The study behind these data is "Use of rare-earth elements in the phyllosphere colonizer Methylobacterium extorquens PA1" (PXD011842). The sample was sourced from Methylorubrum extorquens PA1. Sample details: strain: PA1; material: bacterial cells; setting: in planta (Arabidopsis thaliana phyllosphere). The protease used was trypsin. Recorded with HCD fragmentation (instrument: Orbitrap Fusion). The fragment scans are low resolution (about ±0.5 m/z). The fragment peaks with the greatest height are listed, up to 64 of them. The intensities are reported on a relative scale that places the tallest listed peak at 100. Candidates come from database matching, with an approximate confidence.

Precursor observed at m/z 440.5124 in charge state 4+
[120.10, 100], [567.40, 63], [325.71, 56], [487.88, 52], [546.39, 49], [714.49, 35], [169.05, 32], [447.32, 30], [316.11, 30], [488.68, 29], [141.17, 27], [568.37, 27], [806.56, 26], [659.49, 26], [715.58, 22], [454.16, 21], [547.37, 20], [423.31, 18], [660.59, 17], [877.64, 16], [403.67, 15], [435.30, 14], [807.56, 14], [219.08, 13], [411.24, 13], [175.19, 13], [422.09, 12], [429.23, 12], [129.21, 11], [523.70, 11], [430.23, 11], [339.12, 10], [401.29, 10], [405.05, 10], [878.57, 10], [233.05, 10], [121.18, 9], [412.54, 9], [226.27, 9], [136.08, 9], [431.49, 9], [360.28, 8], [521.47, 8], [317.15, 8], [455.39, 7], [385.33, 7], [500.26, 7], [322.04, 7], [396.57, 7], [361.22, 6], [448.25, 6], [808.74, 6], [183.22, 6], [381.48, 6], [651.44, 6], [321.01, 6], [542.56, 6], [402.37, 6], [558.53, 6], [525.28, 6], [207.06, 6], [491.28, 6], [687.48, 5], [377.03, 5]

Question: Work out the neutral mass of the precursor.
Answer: Computed: 1758.020 Da. Method: (m/z − 1.00728) × 4.

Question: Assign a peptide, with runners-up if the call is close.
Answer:
#1 KPIDIFAPAFIVSGKR (0.99)

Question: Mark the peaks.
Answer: {"imm F": 120.10, "b5": 567.40, "y9+++": 325.71, "y9++": 487.88, "y5": 546.39, "b6": 714.49, "y4": 447.32, "b5 isotope": 568.37, "y7": 806.56, "y6": 659.49, "y5 isotope": 547.37, "y8": 877.64, "y7 isotope": 807.56, "y1": 175.19, "y8 isotope": 878.57, "b2": 226.27, "y3": 360.28, "y4 isotope": 448.25}

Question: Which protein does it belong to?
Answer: Uncharacterized protein (KEC54_00220, A0AAX3WF49), residues 61 to 76.

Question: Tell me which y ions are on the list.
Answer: y1, y3, y4, y5, y6, y7, y8 and y9.